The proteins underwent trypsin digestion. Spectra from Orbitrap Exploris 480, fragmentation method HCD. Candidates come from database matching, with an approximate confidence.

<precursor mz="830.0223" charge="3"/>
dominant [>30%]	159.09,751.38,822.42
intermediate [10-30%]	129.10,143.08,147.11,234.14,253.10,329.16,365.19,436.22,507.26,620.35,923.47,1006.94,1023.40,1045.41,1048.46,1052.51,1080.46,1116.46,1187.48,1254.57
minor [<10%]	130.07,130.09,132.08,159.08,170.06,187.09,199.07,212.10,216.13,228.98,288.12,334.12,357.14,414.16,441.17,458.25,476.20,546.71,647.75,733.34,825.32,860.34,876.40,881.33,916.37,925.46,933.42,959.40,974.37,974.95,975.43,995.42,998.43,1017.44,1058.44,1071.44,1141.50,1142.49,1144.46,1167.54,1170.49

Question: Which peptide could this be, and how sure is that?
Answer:
#1 AAWM(+15.99)M(+15.99)DREPNSDETAMLAAMSK [99%]

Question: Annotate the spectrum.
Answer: imm W at 159.09 | y7 at 751.38 | y8 at 822.42 | y5 at 507.26 | y2 at 234.14 | y9 at 923.47 | y6 at 620.35 | y4 at 436.22 | y3 at 365.19 | b8 at 1023.40 | b3 at 329.16 | b2 at 143.08 | y19-CH4SO²⁺ at 1048.46 | y10 at 1052.51 | y18²⁺ at 1006.94 | y19²⁺ at 1080.46 | y1-H2O at 129.10 | y1 at 147.11 | y12 at 1254.57 | b8-CH4SO at 959.40 | y11 at 1167.54 | y17²⁺ at 933.42 | b4 at 476.20 | int(PN) at 212.10 | b10-CH4SO at 1170.49 | int(PNSD) at 414.16 | y2-H2O at 216.13 | int(WM(+15.99)) at 334.12 | y18-NH3²⁺ at 998.43 | b14-NH3²⁺ at 825.32 | y1-NH3 at 130.09 | b15-H2O²⁺ at 860.34 | y14²⁺ at 733.34

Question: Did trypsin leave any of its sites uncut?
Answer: Yes, 1: after R7.